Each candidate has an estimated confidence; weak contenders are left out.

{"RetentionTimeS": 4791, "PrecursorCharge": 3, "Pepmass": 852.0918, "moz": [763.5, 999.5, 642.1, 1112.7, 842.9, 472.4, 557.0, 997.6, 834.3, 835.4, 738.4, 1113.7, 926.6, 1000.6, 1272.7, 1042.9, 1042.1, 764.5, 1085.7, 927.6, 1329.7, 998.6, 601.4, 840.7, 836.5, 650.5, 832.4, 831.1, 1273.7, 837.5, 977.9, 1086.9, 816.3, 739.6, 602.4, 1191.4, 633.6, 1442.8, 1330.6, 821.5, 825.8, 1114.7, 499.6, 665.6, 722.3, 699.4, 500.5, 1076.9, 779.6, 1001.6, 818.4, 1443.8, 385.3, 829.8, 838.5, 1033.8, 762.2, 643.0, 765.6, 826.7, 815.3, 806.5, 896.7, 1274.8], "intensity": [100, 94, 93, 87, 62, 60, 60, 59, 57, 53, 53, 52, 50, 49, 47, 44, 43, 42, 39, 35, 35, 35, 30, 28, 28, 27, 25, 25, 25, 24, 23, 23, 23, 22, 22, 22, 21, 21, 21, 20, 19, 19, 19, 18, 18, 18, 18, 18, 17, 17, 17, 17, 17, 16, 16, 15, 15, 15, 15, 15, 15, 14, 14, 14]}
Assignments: y3 at 385.3, y4 at 472.4, y5 at 601.4, y6 at 738.4, y8 at 999.5, y9 at 1112.7, y9²⁺ at 557.0, y11²⁺ at 642.1, y12²⁺ at 699.4, y13²⁺ at 779.6, y14²⁺ at 815.3, y15²⁺ at 896.7, b4 at 650.5, b5 at 763.5, b6 at 926.6, b7 at 997.6, b9 at 1272.7, b10 at 1329.7, b10²⁺ at 665.6, b11 at 1442.8, b15²⁺ at 977.9, b16²⁺ at 1042.1, b17²⁺ at 1085.7, y6 M+1 at 739.6, b5 M+1 at 764.5, b6 M+1 at 927.6, b7 M+1 at 998.6, y8 M+1 at 1000.6, y9 M+1 at 1113.7, b9 M+1 at 1273.7, b10 M+1 at 1330.6, b11 M+1 at 1443.8
Best candidate: [TMT6plex]-EAYGIYAC[Carbamidomethyl]N[Deamidated]GILFNHESPLR, probability 0.98
Mods: a TMT 6/10/11-plex tag on the N-terminus, carbamidomethylation on C8 and deamidation on N9
Elemental formula: C112[13C]4H173N28[15N]O34S
Mass error: +0.4 ppm
Backbone bonds with an ion: 13 of 19
Observed mass: 2553.254 Da

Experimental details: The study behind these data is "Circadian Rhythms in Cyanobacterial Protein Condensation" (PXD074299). The sample under study is from Synechococcus elongatus PCC 7942 = FACHB-805. Sample details: strain: PCC 7942; time: dawn; extract: insoluble pellet fraction. Protease: trypsin. Run on Orbitrap Fusion Lumos, fragmented with CID. Low-resolution MS/MS; allow 0.5 m/z on fragment masses.